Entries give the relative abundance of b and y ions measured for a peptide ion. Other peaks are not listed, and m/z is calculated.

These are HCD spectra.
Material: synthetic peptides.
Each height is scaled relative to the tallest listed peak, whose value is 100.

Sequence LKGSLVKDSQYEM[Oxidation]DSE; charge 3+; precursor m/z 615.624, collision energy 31
- 148.060 = 100 = y1+
- 235.092 = 48 = y2+
- 242.186 = 30 = b2+
- 299.208 = 2 = b3+
- 386.240 = 6 = b4+
- 421.261 = 3 = b8++
- 464.777 = 5 = b9++
- 497.155 = 5 = y4+
- 499.324 = 11 = b5+
- 528.806 = 19 = b10++
- 598.392 = 28 = b6+
- 610.338 = 23 = b11++
- 626.197 = 2 = y5+
- 674.859 = 31 = b12++
- 726.487 = 4 = b7+
- 748.377 = 12 = b13++
- 805.890 = 30 = b14++
- 841.514 = 2 = b8+
- 849.406 = 11 = b15++
- 928.546 = 2 = b9+
- 1056.605 = 5 = b10+
- 1219.668 = 4 = b11+
- 1348.711 = 3 = b12+

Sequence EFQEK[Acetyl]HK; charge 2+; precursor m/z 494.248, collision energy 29
- 147.113 = 79 = y1+
- 277.118 = 15 = b2+
- 284.172 = 62 = y2+
- 356.193 = 38 = y5++
- 405.177 = 6 = b3+
- 429.727 = 55 = y6++
- 454.277 = 69 = y3+
- 583.320 = 100 = y4+
- 711.378 = 93 = y5+
- 841.384 = 14 = b6+
- 858.447 = 17 = y6+

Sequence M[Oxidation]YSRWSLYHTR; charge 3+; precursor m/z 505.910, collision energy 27
- 175.119 = 8 = y1+
- 207.116 = 16 = y3++
- 276.167 = 19 = y2+
- 288.648 = 27 = y4++
- 311.106 = 5 = b2+
- 345.190 = 8 = y5++
- 388.706 = 3 = y6++
- 413.226 = 62 = y3+
- 414.179 = 14 = b6++
- 470.721 = 3 = b7++
- 554.239 = 5 = b4+
- 559.796 = 8 = y8++
- 576.289 = 70 = y4+
- 603.312 = 100 = y9++
- 684.844 = 57 = y10++
- 689.373 = 19 = y5+
- 776.405 = 8 = y6+
- 827.350 = 19 = b6+
- 940.435 = 19 = b7+
- 1103.498 = 5 = b8+